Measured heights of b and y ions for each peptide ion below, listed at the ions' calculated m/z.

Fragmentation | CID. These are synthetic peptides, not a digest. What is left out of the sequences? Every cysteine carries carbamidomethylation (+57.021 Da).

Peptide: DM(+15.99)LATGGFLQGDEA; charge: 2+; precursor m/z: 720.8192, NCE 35
219.098  3 "y2"
263.070  12 "b2"
334.124  4 "y3"
376.154  21 "b3"
391.146  18 "y4"
447.191  58 "b4"
519.205  38 "y5"
548.238  35 "b5"
605.260  16 "b6"
632.289  59 "y6"
662.281  32 "b7"
779.357  8 "y7"
809.350  25 "b8"
836.378  10 "y8"
893.400  48 "y9"
922.434  44 "b9"
994.448  100 "y10"
1050.492  52 "b10"
1065.485  18 "y11"
1107.514  4 "b11"
1222.541  14 "b12"

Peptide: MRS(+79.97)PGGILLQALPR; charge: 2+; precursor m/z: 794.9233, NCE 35
272.172  16 "y2"
288.149  12 "b2"
385.256  6 "y3"
390.167  3 "b7^2"
405.763  1 "y7^2"
455.147  26 "b3"
456.293  14 "y4"
462.305  5 "y8^2"
490.816  3 "y9^2"
503.251  2 "b9^2"
519.327  5 "y10^2"
552.200  7 "b4"
567.853  10 "y11^2"
584.352  16 "y5"
602.799  11 "b11^2"
609.221  18 "b5"
651.352  72 "y12^2"
659.341  14 "b12^2"
666.243  15 "b6"
697.436  40 "y6"
707.867  67 "b13^2"
729.403  16 "y13^2"
779.327  30 "b7"
810.520  10 "y7"
892.411  7 "b8"
923.604  7 "y8"
980.625  19 "y9"
1005.495  5 "b9"
1037.647  8 "y10"
1133.554  10 "b10"
1134.699  100 "y11"
1204.591  13 "b11"
1301.698  9 "y12"
1317.675  15 "b12"
1414.728  5 "b13"

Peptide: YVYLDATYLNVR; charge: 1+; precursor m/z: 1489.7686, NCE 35
501.314  2 "y4"
654.313  1 "b5"
664.378  3 "y5"
765.425  3 "y6"
836.462  100 "y7"
951.489  4 "y8"
1064.573  1 "y9"
1315.657  1 "b11"

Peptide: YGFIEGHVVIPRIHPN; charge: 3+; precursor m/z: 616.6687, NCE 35
221.092  5 "b2"
230.114  16 "y2"
318.682  1 "y5^2"
367.172  2 "y3"
368.160  9 "b3"
423.751  2 "y7^2"
452.222  3 "b8^2"
473.285  3 "y8^2"
480.257  2 "y4"
481.245  3 "b4"
501.756  4 "b9^2"
522.819  7 "y9^2"
558.298  5 "b10^2"
591.349  10 "y10^2"
606.824  2 "b11^2"
610.287  1 "b5"
636.358  2 "y5"
667.309  2 "b6"
684.381  24 "y12^2"
684.875  21 "b12^2"
733.410  13 "y6"
740.923  21 "y13^2"
741.417  19 "b13^2"
804.367  5 "b7"
809.946  100 "b14^2"
814.457  18 "y14^2"
842.968  17 "y15^2"
846.494  4 "y7"
858.473  16 "b15^2"
903.436  3 "b8"
945.563  7 "y8"
1002.504  4 "b9"
1044.631  3 "y9"
1115.588  4 "b10"

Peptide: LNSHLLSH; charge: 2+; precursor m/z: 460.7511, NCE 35
156.077  29 "y1"
228.134  8 "b2"
235.142  4 "y4^2"
243.109  11 "y2"
303.672  7 "y5^2"
315.166  2 "b3"
339.700  2 "b6^2"
347.188  19 "y6^2"
356.193  11 "y3"
383.216  5 "b7^2"
404.209  17 "y7^2"
452.225  100 "b4"
469.277  8 "y4"
565.309  21 "b5"
606.336  8 "y5"
678.393  11 "b6"
693.368  22 "y6"
765.425  16 "b7"
807.411  2 "y7"

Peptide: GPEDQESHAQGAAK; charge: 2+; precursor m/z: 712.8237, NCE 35
218.150  8 "y2"
284.124  9 "b3"
289.187  4 "y3"
341.685  13 "y7^2"
346.208  49 "y4"
399.151  22 "b4"
440.675  4 "b8^2"
474.267  27 "y5"
513.752  23 "y10^2"
527.210  16 "b5"
540.223  19 "b10^2"
545.304  81 "y6"
568.734  13 "b11^2"
571.265  86 "y11^2"
604.252  36 "b12^2"
656.252  22 "b6"
682.363  83 "y7"
684.313  18 "y13^2"
743.284  12 "b7"
769.395  100 "y8"
880.343  60 "b8"
898.438  91 "y9"
951.380  31 "b9"
1026.496  51 "y10"
1079.439  45 "b10"
1136.460  4 "b11"
1141.523  44 "y11"
1207.497  47 "b12"
1270.566  12 "y12"
1278.535  49 "b13"

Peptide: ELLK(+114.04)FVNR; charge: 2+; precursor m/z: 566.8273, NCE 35
175.119  5 "y1"
243.134  17 "b2"
289.162  28 "y2"
299.682  4 "b4^2"
356.218  12 "b3"
373.216  1 "b5^2"
388.230  24 "y3"
389.222  31 "y5^2"
445.764  62 "y6^2"
479.771  3 "b7^2"
502.306  12 "y7^2"
535.299  100 "y4"
598.356  10 "b4"
745.424  5 "b5"
777.437  29 "y5"
844.493  8 "b6"
890.521  12 "y6"
958.536  3 "b7"

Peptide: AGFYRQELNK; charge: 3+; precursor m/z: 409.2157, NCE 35
129.066  7 "b2"
261.156  1 "y2"
276.134  6 "b3"
298.153  4 "b5^2"
362.182  2 "b6^2"
374.240  6 "y3"
394.225  12 "y6^2"
426.704  3 "b7^2"
475.756  54 "y7^2"
483.246  2 "b8^2"
503.282  3 "y4"
540.267  8 "b9^2"
549.291  100 "y8^2"
577.801  81 "y9^2"
595.299  1 "b5"
631.341  2 "y5"

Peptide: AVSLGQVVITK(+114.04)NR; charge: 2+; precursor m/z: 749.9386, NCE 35
258.145  3 "b3"
289.162  10 "y2"
371.229  3 "b4"
428.250  3 "b5"
531.300  36 "y3"
536.317  8 "y8^2"
556.309  12 "b6"
564.828  9 "y9^2"
621.370  19 "y10^2"
632.347  94 "y4"
655.377  28 "b7"
664.886  43 "y11^2"
714.420  3 "y12^2"
745.432  10 "y5"
754.446  3 "b8"
844.500  100 "y6"
867.530  20 "b9"
943.568  39 "y7"
968.578  8 "b10"
1071.627  13 "y8"
1128.648  29 "y9"
1210.715  8 "b11"
1241.732  2 "y10"
1324.758  2 "b12"
1328.765  3 "y11"

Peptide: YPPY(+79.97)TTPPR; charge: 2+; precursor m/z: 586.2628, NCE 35
261.123  13 "b2"
369.224  13 "y3"
456.205  44 "y7^2"
470.272  3 "y4"
504.731  98 "y8^2"
571.320  6 "y5"
601.206  2 "b4"
702.253  1 "b5"
803.301  5 "b6"
814.349  2 "y6"
911.402  100 "y7"
1008.455  1 "y8"

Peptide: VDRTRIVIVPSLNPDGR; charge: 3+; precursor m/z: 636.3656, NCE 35
215.103  2 "b2"
232.140  31 "y2"
314.680  5 "b5^2"
371.204  2 "b3"
420.756  7 "b7^2"
428.220  7 "y8^2"
444.220  3 "y4"
477.298  10 "b8^2"
477.754  5 "y9^2"
526.832  20 "b9^2"
558.263  3 "y5"
575.359  1 "b10^2"
583.830  2 "y11^2"
618.875  6 "b11^2"
628.353  2 "b5"
671.347  8 "y6"
675.417  5 "b12^2"
718.423  2 "y13^2"
732.438  12 "b13^2"
758.379  5 "y7"
768.946  5 "y14^2"
780.965  2 "b14^2"
838.478  100 "b15^2"
840.505  3 "b7"
855.432  30 "y8"
866.989  3 "b16^2"
953.589  1 "b8"
954.500  5 "y9"
1052.657  2 "b9"
1067.584  1 "y10"

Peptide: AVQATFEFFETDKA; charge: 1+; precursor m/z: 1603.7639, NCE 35
471.256  5 "b5"
563.267  9 "y5"
618.325  23 "b6"
710.336  69 "y6"
747.367  24 "b7"
857.404  100 "y7"
894.436  61 "b8"
986.447  54 "y8"
1041.504  62 "b9"
1133.515  42 "y9"
1170.547  52 "b10"
1234.563  61 "y10"
1271.594  32 "b11"
1386.621  45 "b12"
1433.658  3 "y12"
1514.716  39 "b13"
1532.727  45 "y13"